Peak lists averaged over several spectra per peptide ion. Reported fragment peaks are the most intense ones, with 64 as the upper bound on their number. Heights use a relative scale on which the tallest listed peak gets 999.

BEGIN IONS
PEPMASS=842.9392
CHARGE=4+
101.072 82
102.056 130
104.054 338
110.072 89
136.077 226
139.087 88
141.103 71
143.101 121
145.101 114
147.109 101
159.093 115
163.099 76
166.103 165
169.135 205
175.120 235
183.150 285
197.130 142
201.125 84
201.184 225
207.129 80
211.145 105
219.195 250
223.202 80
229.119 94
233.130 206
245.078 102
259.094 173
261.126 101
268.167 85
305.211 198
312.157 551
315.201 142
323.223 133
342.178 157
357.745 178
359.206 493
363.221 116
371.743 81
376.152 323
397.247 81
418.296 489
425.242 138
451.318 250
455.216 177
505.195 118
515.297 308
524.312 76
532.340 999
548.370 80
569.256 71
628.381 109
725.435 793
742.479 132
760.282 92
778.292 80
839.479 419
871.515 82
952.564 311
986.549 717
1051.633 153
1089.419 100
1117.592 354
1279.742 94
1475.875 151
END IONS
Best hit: (+304.21)-INPIEDMPYDENGTPVDIVLNPLGVPSR 0.99
Modified residues: an iTRAQ 8-plex tag on the N-terminus
Molecular formula: C142[13C]7H238N37[15N]O48S
Monoisotopic mass: 3367.7277 Da
Explained intensity: 76%
Bonds covered: 16 of 27
Species: Escherichia coli
Ion assignments: [(175.120, "y1"), (359.206, "y3"), (515.297, "y5"), (628.381, "y6"), (725.435, "y7"), (363.221, "y7++"), (839.479, "y8"), (952.564, "y9"), (1051.633, "y10"), (1279.742, "y12"), (1475.875, "y14"), (418.296, "b1"), (532.340, "b2"), (742.479, "b4"), (871.515, "b5"), (986.549, "b6"), (1117.592, "b7"), (342.178, "y3-NH3"), (169.135, "internal PV-CO"), (183.150, "internal PI-CO"), (197.130, "internal PV"), (201.125, "internal DI-CO"), (211.145, "internal PI"), (229.119, "internal DI"), (233.130, "internal PY-CO"), (245.078, "internal ED"), (261.126, "internal PY"), (268.167, "internal PLG"), (312.157, "internal PVD"), (376.152, "internal PYD"), (425.242, "internal PVDI"), (455.216, "internal PIED"), (505.195, "internal PYDE"), (524.312, "internal PVDIV"), (102.056, "Imm-E"), (104.054, "Imm-M"), (136.077, "Imm-Y"), (305.211, "intact tag")]

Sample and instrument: The specimen is from Escherichia coli. Fragmentation | HCD.